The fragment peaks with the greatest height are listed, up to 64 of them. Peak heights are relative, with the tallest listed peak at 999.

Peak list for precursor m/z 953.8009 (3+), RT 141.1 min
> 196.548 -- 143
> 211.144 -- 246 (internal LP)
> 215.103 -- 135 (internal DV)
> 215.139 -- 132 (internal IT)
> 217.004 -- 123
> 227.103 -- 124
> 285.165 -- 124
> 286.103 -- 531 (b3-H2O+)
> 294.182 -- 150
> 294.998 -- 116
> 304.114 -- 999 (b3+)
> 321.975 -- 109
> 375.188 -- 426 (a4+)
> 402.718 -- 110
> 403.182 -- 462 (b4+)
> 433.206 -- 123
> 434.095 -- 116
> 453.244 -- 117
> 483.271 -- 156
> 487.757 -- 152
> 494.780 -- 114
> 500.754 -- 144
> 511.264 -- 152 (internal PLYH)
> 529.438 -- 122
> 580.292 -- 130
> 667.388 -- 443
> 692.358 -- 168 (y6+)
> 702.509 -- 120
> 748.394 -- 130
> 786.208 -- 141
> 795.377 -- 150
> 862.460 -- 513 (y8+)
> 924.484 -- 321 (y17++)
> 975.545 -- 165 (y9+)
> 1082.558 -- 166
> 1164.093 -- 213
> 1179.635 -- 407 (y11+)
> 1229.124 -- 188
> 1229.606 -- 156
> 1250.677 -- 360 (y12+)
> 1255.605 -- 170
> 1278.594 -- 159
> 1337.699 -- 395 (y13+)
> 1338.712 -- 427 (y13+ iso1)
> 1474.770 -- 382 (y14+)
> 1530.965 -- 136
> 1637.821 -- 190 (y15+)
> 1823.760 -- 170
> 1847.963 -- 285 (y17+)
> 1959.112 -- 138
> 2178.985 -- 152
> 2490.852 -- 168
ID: STDVMYDSLPLYHSAGFIGITSTIDR
How sure: probable
Competing matches: none in contention
Modifications: none | Calculated monoisotopic mass: 2858.3797 Da | Intensity explained: 57% | Cleavages seen: 11 of 25 | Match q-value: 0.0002 | Protein match: long-chain-fatty-acid--CoA ligase (LOC115587047, A0A671VXI1) | Observed mass: 2858.381 Da

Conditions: The origin of the sample is Sparus aurata. Proteolytic enzyme: trypsin. Tandem mass spectra were obtained on Q Exactive.